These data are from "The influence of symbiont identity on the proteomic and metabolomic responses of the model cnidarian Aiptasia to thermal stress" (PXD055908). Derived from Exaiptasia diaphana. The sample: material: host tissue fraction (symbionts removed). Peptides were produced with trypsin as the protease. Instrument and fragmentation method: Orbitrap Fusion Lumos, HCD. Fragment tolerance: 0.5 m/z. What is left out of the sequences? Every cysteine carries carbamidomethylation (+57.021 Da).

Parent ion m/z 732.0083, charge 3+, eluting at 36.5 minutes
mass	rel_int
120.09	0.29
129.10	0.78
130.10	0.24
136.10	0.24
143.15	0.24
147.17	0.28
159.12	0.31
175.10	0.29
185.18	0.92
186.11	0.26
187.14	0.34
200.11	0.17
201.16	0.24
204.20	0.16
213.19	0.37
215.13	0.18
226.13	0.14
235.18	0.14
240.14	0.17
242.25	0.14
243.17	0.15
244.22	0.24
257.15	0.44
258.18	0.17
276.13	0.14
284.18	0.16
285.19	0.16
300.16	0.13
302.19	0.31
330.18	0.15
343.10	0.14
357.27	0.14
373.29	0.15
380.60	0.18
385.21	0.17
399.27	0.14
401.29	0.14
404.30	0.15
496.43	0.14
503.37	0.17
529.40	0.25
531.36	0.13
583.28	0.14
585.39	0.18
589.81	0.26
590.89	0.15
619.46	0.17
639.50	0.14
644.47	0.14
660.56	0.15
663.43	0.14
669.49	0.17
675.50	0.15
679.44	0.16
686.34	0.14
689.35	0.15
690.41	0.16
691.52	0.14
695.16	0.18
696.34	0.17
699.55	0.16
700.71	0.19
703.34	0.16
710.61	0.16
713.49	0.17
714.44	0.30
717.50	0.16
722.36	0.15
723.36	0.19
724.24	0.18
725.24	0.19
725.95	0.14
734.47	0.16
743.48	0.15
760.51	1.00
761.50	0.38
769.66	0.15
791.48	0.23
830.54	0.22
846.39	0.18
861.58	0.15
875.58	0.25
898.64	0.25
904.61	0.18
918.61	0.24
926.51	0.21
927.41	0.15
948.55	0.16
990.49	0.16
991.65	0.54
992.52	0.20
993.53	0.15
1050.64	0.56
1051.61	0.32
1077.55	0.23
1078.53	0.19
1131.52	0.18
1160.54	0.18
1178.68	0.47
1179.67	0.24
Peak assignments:
m/z 175.10: y1 +R
m/z 503.37: y4 +SLK
m/z 663.43: y5 +C
m/z 760.51: y6 +P
m/z 875.58: y7 +D
m/z 990.49: y8 +D
m/z 1077.55: y9 +S
m/z 1178.68: y10 +T
m/z 589.81: y10²⁺
m/z 791.48: y13²⁺ +DQC
m/z 898.64: y15²⁺ +DV
m/z 991.65: y17²⁺ +SV
m/z 213.19: b2 +LV
m/z 660.56: b12²⁺
m/z 846.39: b15²⁺ +DPC
m/z 743.48: y6-NH3
m/z 185.18: a2
m/z 585.39: a6
m/z 761.50: y6 isotope
m/z 1078.53: y9 isotope
m/z 1179.67: y10 isotope
Peptide matches:
1) LVSVDVDQCTSDDPCSLKR, probability 99%
Modifications: only the fixed ones
Calculated monoisotopic mass: 2193.0042 Da
Precursor error: -0.5 ppm
Explained intensity: 30%
Cleavages seen: 11 of 18
From protein: MD-2-related lipid-recognition domain-containing protein (A0A913XQG8)
Organism: Exaiptasia diaphana
Observed mass: 2193.003 Da
Stretches of unproven order: L1-V2, S3-V4, D5-V6, D7-C9, S16-K18